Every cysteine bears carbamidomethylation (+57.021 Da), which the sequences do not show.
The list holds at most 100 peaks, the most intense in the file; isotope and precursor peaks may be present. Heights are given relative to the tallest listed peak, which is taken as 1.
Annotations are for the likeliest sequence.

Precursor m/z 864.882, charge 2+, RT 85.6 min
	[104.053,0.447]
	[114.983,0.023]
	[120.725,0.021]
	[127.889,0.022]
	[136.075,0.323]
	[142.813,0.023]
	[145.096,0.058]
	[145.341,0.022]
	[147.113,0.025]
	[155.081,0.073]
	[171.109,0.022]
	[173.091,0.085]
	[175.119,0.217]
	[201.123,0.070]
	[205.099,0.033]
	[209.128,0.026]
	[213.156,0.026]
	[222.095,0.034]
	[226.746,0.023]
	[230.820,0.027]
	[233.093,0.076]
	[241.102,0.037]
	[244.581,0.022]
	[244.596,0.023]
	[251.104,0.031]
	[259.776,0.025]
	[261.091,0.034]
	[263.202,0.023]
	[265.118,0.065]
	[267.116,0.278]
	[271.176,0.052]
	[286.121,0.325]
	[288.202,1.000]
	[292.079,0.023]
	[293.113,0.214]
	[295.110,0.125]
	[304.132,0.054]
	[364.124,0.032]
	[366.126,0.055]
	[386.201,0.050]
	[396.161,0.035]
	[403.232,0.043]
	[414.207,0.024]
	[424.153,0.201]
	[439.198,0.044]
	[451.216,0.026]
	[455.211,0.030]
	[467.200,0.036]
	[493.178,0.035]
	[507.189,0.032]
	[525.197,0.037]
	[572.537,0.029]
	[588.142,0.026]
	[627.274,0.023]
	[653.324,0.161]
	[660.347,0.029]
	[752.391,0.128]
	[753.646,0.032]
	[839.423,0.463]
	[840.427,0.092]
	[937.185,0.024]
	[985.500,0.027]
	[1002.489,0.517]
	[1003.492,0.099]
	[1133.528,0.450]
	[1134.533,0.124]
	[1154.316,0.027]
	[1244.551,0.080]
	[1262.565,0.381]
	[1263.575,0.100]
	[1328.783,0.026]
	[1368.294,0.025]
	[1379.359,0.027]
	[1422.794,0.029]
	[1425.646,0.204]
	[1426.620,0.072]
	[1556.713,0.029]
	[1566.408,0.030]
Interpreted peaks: 288.202 y(2), 1002.489 y(8), 839.423 y(7), 1133.528 y(9), 104.053 immonium M, 1262.565 y(10), 286.121 b(3)-H2O, 136.075 immonium Y, 267.116 int MY-CO, 175.119 y(1), 293.113 int YE, 424.153 int MYE, 653.324 y(5), 752.391 y(6), 295.110 int MY, 1134.533 y(9) isotope, 1263.575 y(10) isotope, 1003.492 y(8) isotope, 840.427 y(7) isotope, 173.091 b(2), 1244.551 y(10)-H2O, 233.093 int TM, 155.081 b(2)-H2O, 265.118 int YE-CO, 145.096 a(2), 366.126 int SYD, 304.132 b(3), 271.176 y(2)-NH3, 386.201 y(3)-NH3, 439.198 a(4), 403.232 y(3), 525.197 int TMYE, 467.200 b(4), 396.161 int TMY, 261.091 int EM, 205.099 int TM-CO, 251.104 int YS
Best match: ATMYEMYSVSYDIR (very high, 99%)
Chemical formula: C76H113N17O25S2
Theoretical neutral mass: 1727.7535 Da
Intensity explained: 83%
Taxon: Homo sapiens

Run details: The sample was taken from Homo sapiens. Enzymatic digestion was performed using trypsin. MS/MS fragmentation: HCD.